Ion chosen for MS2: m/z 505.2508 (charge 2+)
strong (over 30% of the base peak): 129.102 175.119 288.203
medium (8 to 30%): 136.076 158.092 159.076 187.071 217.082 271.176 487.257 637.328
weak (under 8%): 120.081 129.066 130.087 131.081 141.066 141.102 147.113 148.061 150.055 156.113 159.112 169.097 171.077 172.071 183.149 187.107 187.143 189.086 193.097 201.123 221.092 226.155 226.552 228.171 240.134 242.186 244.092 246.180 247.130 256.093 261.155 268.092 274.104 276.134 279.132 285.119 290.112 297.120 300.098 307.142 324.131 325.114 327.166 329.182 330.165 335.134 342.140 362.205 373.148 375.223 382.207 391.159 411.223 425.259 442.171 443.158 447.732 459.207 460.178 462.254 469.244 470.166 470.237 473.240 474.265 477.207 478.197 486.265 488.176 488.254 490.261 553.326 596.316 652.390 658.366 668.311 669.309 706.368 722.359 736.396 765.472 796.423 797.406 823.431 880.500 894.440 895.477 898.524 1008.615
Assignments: immonium F (120.08), y1-H2O (129.10), y1-NH3 (130.09), y1 (147.11), a2 (159.08), b2 (187.07), b3-H2O (256.09), y2 (261.16), b3 (274.10), y3 (362.21), y4-NH3 (473.24), y4 (490.26), y5 (637.33), y6 (736.40), y7 (823.43)
Putative peptide: GESVFQTNK [strong, 90%]
Mods: none; Formula: C43H68N12O16; Theoretical neutral mass: 1008.4876 Da; Mass error: -0.6 ppm; Explained intensity: 21%; Bonds covered: 7 of 8; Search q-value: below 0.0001; From protein: Glycosyl hydrolase-like 10 domain-containing protein (Ferpe_1019, H9UC85); Residues: 151-159; Protein's organism: Fervidobacterium pennivorans; Cleavage: one end was not made by the enzyme

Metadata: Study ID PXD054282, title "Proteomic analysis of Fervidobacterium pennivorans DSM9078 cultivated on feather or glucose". The specimen is from Fervidobacterium pennivorans DSM 9078. Conditions of this sample: strain: DSM 9078; genome: CP003260. The peptides come from proteins digested with trypsin. Measurements were performed with Orbitrap Exploris 480 as the instrument.